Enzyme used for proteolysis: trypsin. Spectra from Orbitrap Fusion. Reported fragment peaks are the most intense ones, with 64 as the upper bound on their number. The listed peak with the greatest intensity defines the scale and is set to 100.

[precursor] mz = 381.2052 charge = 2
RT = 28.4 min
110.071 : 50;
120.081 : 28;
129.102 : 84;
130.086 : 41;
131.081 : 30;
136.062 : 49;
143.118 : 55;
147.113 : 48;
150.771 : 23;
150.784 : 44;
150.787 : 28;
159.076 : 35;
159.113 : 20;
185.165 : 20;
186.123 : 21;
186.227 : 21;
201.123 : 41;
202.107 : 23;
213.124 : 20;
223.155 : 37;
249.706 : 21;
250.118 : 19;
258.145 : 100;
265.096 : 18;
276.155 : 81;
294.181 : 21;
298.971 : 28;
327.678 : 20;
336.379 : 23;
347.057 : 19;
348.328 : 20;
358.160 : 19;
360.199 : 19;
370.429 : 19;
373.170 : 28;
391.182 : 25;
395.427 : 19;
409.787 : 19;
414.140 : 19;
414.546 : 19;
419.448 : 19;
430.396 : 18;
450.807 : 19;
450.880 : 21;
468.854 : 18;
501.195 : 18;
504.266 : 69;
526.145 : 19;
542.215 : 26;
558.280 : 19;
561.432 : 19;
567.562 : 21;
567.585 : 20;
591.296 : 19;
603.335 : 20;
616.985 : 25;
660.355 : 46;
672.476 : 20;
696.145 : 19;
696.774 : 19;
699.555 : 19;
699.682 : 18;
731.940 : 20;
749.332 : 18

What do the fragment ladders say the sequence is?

The precursor ion (m/z 381.2052, charge 2+) has a neutral mass of 760.396 Da.

From the C-terminus, the y series, with water plus one proton (19.018) as its origin:
y1 147.113: +128.095 = K
y2 276.155: +129.042 = E
y3 391.182: +115.027 = D
y4 504.266: +113.084 = L/I
y5 603.335: +99.069 = V
y6 660.355: +57.020 = G
What is left from the last y ion to MH+: 101.05 = T

b ladder, starting at 1.007 for a proton, read from the N-terminus:
b2 159.076: +158.069 = possibly A + S, or G + T (order not shown)
b3 258.145: +99.069 = V

The peptide assignment is TGVLDEK, for which the calculated mass is 760.397 Da. The masses do not tell L from I, so that choice is not read from the ladders.

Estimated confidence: firm
Fragment ions: 147.113 y1 +K, 276.155 y2 +E, 391.182 y3 +D, 504.266 y4 +L, 603.335 y5 +V, 660.355 y6 +G, 159.076 b2 +TG, 258.145 b3 +V, 129.102 y1-18, 130.086 y1-17, 373.170 y3-18, 131.081 a2, 358.160 int. LDE